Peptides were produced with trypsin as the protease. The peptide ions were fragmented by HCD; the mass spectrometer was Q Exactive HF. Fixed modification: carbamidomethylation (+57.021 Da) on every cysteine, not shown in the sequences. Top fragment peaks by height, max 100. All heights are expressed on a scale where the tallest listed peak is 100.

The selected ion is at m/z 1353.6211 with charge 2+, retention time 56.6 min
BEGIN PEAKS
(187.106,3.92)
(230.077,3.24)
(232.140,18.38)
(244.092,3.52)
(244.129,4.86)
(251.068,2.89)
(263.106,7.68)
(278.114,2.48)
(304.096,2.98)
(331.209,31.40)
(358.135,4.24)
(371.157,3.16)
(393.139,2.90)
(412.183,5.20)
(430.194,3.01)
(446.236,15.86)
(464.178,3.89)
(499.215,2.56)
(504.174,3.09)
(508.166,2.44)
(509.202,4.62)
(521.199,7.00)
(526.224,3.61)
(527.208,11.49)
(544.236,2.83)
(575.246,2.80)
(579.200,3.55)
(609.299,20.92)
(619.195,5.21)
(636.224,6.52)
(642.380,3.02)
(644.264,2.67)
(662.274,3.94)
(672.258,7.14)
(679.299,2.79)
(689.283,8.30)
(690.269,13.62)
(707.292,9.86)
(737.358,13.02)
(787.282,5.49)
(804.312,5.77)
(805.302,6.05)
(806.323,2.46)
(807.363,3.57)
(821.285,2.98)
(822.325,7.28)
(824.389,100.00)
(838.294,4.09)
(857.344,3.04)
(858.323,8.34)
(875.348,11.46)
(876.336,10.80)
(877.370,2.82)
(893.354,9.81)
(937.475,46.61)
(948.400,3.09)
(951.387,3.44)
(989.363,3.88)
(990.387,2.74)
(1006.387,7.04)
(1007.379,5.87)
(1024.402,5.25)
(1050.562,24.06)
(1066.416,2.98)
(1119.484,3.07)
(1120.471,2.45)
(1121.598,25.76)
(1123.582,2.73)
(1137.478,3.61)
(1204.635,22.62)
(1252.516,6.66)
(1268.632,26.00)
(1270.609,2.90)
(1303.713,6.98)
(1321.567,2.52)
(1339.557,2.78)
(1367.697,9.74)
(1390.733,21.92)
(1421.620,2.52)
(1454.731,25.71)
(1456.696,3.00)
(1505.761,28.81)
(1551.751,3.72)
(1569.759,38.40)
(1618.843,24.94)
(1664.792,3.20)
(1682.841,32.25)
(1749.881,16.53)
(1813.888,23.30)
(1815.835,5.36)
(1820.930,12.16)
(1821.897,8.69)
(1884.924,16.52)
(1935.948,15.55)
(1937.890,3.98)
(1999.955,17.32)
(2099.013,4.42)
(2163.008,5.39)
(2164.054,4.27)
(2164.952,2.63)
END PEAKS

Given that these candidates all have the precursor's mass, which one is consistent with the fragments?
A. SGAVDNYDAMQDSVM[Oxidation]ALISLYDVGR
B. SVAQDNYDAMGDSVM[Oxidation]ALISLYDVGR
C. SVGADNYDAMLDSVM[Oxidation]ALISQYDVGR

Best fit: C
Matched ions (b and y): 15 for A, 7 for B and 29 for C.

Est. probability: 99%
Identified fragments: 187.106 [b2]; 230.077 [DN internal]; 232.140 [y2]; 244.092 [GAD internal]; 244.129 [b3]; 278.114 [NY internal]; 331.209 [y3]; 358.135 [GADN internal]; 393.139 [DNY internal]; 412.183 [b5-H2O]; 430.194 [b5]; 446.236 [y4]; 464.178 [ADNY internal]; 508.166 [DNYD internal]; 526.224 [b6-H2O]; 527.208 [b6-NH3]; 544.236 [b6]; 609.299 [y5]; 689.283 [b7-H2O]; 690.269 [b7-NH3]; 707.292 [b7]; 737.358 [y6]; 804.312 [b8-H2O]; 805.302 [b8-NH3]; 807.363 [y7-NH3]; 822.325 [b8]; 824.389 [y7]; 875.348 [b9-H2O]; 876.336 [b9-NH3]; 893.354 [b9]; 937.475 [y8]; 1006.387 [b10-H2O]; 1007.379 [b10-NH3]; 1024.402 [b10]; 1050.562 [y9]; 1119.484 [b11-H2O]; 1120.471 [b11-NH3]; 1121.598 [y10]; 1137.478 [b11]; 1204.635 [y11-CH4SO]; 1252.516 [b12]; 1268.632 [y11]; 1339.557 [b13]; 1367.697 [y12]; 1390.733 [y13-CH4SO]; 1454.731 [y13]; 1505.761 [y14-CH4SO]; 1551.751 [y14-H2O]; 1569.759 [y14]; 1618.843 [y15-CH4SO]; 1682.841 [y15]; 1749.881 [y16-CH4SO]; 1813.888 [y16]; 1820.930 [y17-CH4SO]; 1884.924 [y17]; 1935.948 [y18-CH4SO]; 1999.955 [y18]; 2099.013 [y19-CH4SO]; 2163.008 [y19]